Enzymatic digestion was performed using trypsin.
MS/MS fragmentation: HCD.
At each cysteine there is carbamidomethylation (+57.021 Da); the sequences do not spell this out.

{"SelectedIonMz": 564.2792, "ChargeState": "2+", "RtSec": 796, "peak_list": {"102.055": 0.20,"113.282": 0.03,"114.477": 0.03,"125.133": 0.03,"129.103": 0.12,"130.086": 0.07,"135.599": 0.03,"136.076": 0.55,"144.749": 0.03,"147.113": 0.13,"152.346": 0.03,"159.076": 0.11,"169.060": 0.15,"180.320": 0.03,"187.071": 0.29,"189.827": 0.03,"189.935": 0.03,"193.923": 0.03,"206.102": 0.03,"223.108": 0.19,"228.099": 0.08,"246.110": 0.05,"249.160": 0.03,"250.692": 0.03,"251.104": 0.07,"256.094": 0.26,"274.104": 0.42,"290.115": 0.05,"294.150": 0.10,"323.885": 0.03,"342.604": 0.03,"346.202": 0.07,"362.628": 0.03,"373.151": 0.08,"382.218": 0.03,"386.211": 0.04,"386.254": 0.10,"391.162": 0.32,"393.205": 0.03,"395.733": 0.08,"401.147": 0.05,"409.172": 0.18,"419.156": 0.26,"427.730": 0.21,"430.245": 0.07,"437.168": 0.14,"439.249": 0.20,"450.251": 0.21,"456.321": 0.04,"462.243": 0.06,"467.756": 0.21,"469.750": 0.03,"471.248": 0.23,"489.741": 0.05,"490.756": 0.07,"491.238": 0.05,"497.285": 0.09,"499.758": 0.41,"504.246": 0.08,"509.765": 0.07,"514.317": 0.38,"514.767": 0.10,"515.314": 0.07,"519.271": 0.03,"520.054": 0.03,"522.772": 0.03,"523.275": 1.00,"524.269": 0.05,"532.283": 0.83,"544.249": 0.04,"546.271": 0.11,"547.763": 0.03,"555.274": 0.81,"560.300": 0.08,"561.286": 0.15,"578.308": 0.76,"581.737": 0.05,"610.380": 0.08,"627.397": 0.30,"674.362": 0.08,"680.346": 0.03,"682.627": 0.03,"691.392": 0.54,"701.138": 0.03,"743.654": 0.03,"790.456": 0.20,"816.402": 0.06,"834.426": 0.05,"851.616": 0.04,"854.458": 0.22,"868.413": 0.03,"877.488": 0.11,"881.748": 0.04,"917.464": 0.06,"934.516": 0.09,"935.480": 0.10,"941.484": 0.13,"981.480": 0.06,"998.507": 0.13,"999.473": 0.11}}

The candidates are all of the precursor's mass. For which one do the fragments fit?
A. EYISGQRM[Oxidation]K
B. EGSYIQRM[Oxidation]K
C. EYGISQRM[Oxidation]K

Answer: B

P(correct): 99%
Labelled peaks:
a1	102.055
y1-H2O	129.103
y1-NH3	130.086
immonium Y	136.076
y1	147.113
a2	159.076
b2-H2O	169.060
b2	187.071
int(SY-CO)	223.108
a3	246.110
int(SY)	251.104
b3-H2O	256.094
b3	274.104
y2	294.150
y5++	346.202
y3-CH4SO	386.254
y6-CH4SO++	395.733
a4	409.172
b4-H2O	419.156
y6++	427.730
b4	437.168
y7-CH4SO++	439.249
y3	450.251
y7-H2O++	462.243
y8-CH4SO++	467.756
y7++	471.248
y8-H2O++	490.756
y8-NH3++	491.238
y8++	499.758
parent-CH4SO++	532.283
parent-H2O++	555.274
y4-H2O	560.300
y4-NH3	561.286
y4	578.308
y5-CH4SO	627.397
y5-NH3	674.362
y5	691.392
y6-CH4SO	790.456
b7-H2O	816.402
b7	834.426
y6	854.458
y7-CH4SO	877.488
y8-CH4SO	934.516
y7	941.484
y8-NH3	981.480
y8	998.507